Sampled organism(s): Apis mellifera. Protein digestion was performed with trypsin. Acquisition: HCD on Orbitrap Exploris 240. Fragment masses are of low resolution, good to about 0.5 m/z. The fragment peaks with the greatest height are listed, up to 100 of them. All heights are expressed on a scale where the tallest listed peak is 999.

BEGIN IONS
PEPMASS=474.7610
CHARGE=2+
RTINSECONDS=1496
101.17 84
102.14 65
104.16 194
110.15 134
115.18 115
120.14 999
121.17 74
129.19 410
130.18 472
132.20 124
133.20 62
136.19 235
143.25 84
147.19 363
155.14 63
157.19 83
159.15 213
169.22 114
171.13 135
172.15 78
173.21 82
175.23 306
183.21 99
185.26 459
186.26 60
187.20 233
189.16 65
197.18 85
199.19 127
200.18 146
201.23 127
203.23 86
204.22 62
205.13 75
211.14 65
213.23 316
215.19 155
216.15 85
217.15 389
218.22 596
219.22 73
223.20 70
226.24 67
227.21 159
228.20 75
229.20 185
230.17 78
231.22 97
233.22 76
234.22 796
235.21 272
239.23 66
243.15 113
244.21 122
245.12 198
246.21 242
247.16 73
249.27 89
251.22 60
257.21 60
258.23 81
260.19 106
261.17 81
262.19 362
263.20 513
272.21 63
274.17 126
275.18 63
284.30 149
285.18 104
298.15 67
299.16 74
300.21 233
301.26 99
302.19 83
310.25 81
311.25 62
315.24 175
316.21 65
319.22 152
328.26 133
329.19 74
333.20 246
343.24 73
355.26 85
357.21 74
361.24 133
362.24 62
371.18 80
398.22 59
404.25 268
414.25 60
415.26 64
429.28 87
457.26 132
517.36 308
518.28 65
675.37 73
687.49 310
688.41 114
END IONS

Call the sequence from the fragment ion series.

For precursor m/z 474.7610 and charge 2+: neutral mass 947.507 Da.

The y series is read from the C-terminus and starts from water plus a proton (19.018):
y1 147.19: +128.17 = K/Q
y2 218.22: +71.03 = A
y3 333.20: +114.98 = D
y4 404.25: +71.05 = A
y5 517.36: +113.11 = L/I
y7 687.49: +170.13 = tentatively A + V, or G + L/I, order unknown
Last y ion to MH+: 261.02 = tentatively F + N, or M(+15.99) + N, order unknown

b series read N-terminus first; origin at a proton (1.007):
b2 262.19: +261.18 = tentatively F + N, or M(+15.99) + N, order unknown
b3 319.22: +57.03 = G

From b 319.22, y 517.36 and the neutral mass: 112.94 = L/I

What the steps support is <261.18>GLLADA(K/Q); they leave the rest open. L = Leu or Ile.

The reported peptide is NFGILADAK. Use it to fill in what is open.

261.18 Da is NF, whose residues add up to 261.111.
The peptide's calculated mass is 947.508 Da.

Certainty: 0.99
What each peak is: 120.14 = imm F | 129.19 = y1-18 | 147.19 = y1 | 200.18 = y2-18 | 218.22 = y2 | 234.22 = a2 | 244.21 = b2-18 | 245.12 = b2-17 | 262.19 = b2 | 315.24 = y3-18 | 319.22 = b3 | 333.20 = y3 | 404.25 = y4 | 414.25 = b4-18 | 415.26 = b4-17 | 517.36 = y5 | 518.28 = y5 13C | 687.49 = y7 | 688.41 = y7 13C